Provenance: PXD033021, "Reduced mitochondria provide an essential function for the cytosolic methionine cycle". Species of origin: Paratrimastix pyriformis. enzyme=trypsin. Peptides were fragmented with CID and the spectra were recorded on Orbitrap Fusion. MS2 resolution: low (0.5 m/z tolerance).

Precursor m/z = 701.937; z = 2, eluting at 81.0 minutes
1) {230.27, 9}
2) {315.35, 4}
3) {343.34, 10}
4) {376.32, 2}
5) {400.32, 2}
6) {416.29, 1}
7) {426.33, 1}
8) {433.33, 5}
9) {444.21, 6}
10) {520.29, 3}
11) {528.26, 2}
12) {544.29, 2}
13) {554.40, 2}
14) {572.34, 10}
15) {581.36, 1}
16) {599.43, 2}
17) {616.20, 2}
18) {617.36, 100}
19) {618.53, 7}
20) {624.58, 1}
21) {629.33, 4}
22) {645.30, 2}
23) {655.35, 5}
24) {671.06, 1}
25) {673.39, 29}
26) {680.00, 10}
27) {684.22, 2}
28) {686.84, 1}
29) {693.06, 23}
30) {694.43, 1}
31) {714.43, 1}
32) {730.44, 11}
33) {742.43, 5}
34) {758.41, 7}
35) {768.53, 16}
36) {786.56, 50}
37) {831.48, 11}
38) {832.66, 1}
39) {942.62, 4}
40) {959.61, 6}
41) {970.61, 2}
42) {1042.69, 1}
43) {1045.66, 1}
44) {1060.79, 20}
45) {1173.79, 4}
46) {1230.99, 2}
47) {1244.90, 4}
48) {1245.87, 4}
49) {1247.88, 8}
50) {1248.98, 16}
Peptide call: (+229.16)-LTQTIPSGK(+229.16)
Confidence: 0.99
PTMs: a TMT 6/10/11-plex tag on the N-terminus and a TMT 6/10/11-plex tag on K9
Chemical formula: C57[13C]8H113N13[15N]2O18
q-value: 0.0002
Protein's organism: Paratrimastix pyriformis
Ions assigned:
  315.35 a1
  343.34 b1
  376.32 y1
  433.33 y2
  444.21 b2
  520.29 y3
  572.34 b3
  599.43 y4-H2O
  617.36 y4
  618.53 y4 13C
  645.30 a4
  655.35 b4-H2O
  673.39 b4
  693.06 prec-H2O(2+)
  730.44 y5
  758.41 a5
  768.53 b5-H2O
  786.56 b5
  831.48 y6
  832.66 y6 13C
  959.61 y7
  1060.79 y8